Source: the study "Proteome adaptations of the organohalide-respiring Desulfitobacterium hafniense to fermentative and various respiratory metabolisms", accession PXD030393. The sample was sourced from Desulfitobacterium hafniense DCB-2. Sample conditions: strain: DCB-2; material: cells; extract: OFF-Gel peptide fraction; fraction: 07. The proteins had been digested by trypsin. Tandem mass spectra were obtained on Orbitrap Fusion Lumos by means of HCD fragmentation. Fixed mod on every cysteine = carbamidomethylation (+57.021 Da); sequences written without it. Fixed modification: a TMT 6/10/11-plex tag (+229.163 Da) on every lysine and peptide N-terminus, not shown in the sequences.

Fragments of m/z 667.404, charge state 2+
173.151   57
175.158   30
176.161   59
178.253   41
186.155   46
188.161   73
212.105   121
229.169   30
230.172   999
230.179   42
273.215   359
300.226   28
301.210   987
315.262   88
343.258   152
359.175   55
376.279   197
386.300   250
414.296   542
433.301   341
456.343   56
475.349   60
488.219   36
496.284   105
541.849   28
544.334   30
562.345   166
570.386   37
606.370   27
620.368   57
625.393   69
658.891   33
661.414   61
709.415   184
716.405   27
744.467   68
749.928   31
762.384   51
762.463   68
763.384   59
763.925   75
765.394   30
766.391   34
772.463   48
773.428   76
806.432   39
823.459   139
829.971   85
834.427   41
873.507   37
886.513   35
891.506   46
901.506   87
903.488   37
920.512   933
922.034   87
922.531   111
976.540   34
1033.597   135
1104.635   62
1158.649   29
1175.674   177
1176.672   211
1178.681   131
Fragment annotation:
m/z 376.279: y1 +K
m/z 433.301: y2 +G
m/z 562.345: y3 +E
m/z 709.415: y4 +F
m/z 823.459: y5 +N
m/z 920.512: y6 +P
m/z 1033.597: y7 +L
m/z 301.210: b1 +A
m/z 414.296: b2 +L
m/z 625.393: b4 +PN
m/z 772.463: b5 +F
m/z 901.506: b6 +E
m/z 544.334: y3-H2O
m/z 806.432: y5-NH3
m/z 903.488: y6-NH3
m/z 273.215: a1
m/z 386.300: a2
m/z 744.467: a5
m/z 873.507: a6
m/z 658.891: precursor-NH3(2+)
m/z 212.105: internal PN
m/z 359.175: internal PNF
m/z 488.219: internal PNFE
m/z 230.172: whole tag
Sequence: ALPNFEGK (almost certain, 99%)
Molecular formula: C56[13C]8H102N12[15N]2O16 | Monoisotopic mass: 1332.7807 Da | Matched intensity: 70% | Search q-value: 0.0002 | Protein's organism: Desulfitobacterium hafniense | Measured neutral mass: 1332.793 Da